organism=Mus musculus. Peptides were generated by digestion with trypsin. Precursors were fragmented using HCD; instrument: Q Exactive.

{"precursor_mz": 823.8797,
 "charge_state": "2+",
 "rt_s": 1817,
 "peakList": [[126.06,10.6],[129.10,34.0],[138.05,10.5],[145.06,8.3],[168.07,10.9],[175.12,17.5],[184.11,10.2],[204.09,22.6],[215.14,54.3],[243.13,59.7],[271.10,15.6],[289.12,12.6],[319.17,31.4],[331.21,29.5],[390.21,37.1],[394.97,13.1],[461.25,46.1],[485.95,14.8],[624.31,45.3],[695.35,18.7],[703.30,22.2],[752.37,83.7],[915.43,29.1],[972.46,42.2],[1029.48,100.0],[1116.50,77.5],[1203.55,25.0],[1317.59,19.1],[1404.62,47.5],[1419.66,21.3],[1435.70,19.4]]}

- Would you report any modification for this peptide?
  Modifications to report: none.

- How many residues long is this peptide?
  Residue count: 18.

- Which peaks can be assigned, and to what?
  y1 175.12
y3 319.17
y4 390.21
y5 461.25
y6 624.31
y7 695.35
y8 752.37
y9 915.43
y10 972.46
y11 1029.48
y12 1116.50
y13 1203.55
y15 1317.59
y16 1404.62
b2 243.13
a2 215.14
internal SG 145.06
internal SGGS 289.12

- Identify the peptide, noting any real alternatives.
  LESGGSSGGYGAYAAGSR
Estimated probability: 0.99